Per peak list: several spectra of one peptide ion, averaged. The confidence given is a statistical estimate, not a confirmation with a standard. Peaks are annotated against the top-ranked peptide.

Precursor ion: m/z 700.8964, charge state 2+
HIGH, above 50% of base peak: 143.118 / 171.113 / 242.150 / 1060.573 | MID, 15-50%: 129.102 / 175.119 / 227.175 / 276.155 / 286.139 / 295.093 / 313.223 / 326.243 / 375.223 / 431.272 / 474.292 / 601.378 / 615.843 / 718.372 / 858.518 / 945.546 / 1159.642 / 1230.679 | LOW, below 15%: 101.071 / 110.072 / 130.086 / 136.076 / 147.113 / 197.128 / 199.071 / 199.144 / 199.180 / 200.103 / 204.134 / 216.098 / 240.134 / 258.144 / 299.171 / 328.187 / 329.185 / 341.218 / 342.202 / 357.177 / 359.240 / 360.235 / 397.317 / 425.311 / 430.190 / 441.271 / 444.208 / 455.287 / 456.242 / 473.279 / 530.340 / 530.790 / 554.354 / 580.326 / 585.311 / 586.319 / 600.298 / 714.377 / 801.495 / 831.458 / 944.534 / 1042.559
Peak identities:
143.118	a2
171.113	b2
240.134	int. GVT-H2O
242.150	b3
258.144	int. GVT
286.139	int. AVD
313.223	a4
329.185	int. GVTA
341.218	b4
360.235	y3
431.272	y4
456.242	b5
473.279	y10²⁺
530.340	y5
530.790	y11²⁺
580.326	y12²⁺
600.298	b7
601.378	y6
615.843	y13²⁺
801.495	y8
858.518	y9
945.546	y10
1042.559	y11-H2O
1060.573	y11
1159.642	y12
1230.679	y13
Interpretation: AVAVDSGVTAVAKRG (prob. 0.99)
Modifications: none
Chemical formula: C59H105N19O20
Share of listed intensity explained: 59%
Species: Escherichia coli
Order not fixed by the main ion series: A1-V2, V8-T9, K13-G15

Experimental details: Species of origin: Escherichia coli. Precursor fragmentation: HCD.